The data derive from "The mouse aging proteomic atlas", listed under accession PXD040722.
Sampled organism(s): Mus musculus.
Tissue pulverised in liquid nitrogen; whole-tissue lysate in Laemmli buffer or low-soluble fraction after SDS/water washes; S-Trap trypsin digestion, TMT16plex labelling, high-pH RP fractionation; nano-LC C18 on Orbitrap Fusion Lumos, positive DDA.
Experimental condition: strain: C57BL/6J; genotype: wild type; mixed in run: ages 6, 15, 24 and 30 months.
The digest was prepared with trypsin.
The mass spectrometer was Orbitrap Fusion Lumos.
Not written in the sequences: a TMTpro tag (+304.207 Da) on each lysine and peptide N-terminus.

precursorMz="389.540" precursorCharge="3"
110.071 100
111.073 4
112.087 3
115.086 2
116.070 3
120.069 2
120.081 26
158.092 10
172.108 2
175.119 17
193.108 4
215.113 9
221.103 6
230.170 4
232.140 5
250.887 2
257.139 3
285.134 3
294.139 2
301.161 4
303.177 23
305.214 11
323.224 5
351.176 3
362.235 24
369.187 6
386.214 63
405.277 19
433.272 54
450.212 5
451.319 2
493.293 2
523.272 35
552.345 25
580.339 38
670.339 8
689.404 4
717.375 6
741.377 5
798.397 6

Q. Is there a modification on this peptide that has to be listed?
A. Affirmative: oxidation on M5.

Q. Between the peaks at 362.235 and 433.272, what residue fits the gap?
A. It works out to 71.037, which fits alanine (A) (residue mass 71.037).

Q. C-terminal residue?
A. Arginine (R)

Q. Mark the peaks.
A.
175.119,y1 +R
232.140,y2 +G
303.177,y3 +A
450.212,y4 +M(+15.99)
294.139,y5^2+ +H
362.235,b1 +G
433.272,b2 +A
580.339,b3 +F
158.092,y1-17
215.113,y2-17
386.214,y4-64
523.272,y5-64
670.339,y6-64
741.377,y7-64
405.277,a2
552.345,a3
257.139,FH-28 internal
285.134,FH internal
110.071,immonium H
112.087,immonium R-17
120.081,immonium F
305.214,tag ion
111.073,immonium H M+1

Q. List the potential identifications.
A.
1. GAFHM(+15.99)AGR [99%]

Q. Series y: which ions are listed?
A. y1, y2, y3, y4 and y5.

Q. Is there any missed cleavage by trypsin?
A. No site was missed.

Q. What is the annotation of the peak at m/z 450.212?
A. m/z: 450.212 | Ion: y4 | Description: the last 4 residues (MAGR), charge 1+